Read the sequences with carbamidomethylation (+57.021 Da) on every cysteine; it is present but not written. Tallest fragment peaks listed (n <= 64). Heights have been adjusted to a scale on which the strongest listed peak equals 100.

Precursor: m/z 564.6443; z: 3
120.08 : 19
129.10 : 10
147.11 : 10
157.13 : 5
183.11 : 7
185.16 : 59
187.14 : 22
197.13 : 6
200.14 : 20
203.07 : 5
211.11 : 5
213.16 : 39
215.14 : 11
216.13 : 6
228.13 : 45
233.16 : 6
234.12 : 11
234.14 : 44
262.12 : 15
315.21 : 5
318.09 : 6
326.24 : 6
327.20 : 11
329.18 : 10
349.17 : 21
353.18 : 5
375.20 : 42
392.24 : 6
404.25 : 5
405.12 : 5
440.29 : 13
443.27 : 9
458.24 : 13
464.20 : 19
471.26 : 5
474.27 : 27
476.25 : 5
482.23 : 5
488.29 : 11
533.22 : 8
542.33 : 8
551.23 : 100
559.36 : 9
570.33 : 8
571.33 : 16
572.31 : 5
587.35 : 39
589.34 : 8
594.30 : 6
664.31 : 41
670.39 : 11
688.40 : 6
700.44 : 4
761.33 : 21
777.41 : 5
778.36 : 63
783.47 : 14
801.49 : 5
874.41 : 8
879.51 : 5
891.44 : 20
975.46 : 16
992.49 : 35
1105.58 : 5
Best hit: IVINFITLNISDDSK - 99%
Theoretical neutral mass: 1690.9142 Da; Bonds covered: 13 of 14; Source protein: Interleukin-20 receptor subunit alpha (IL20RA, Q9UHF4); Protein's organism: Homo sapiens
Matched peaks:
imm F 120.08
y1-H2O+ 129.10
y1+ 147.11
a2+ 185.16
int IT-CO 187.14
int IT-H2O 197.13
int IN-CO 200.14
int SD 203.07
b2+ 213.16
int IT 215.14
y2-H2O+ 216.13
int IN 228.13
int NF-CO 234.12
y2+ 234.14
int NF 262.12
int SDD 318.09
b3+ 326.24
int VIN 327.20
int TLN 329.18
y3+ 349.17
int INF 375.20
int SDDS 405.12
b4+ 440.29
y4+ 464.20
int VINF 474.27
int NFIT 476.25
int INFI 488.29
y5-H2O+ 533.22
y5+ 551.23
a5+ 559.36
b5-NH3+ 570.33
b5+ 587.35
y6+ 664.31
b6+ 700.44
y7-NH3+ 761.33
y7+ 778.36
b7-H2O+ 783.47
b7+ 801.49
y8-NH3+ 874.41
y8+ 891.44
y9-NH3+ 975.46
y9+ 992.49
y10+ 1105.58

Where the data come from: The specimen is from Homo sapiens. The protein sample was treated with trypsin for digestion. Fragmentation = HCD.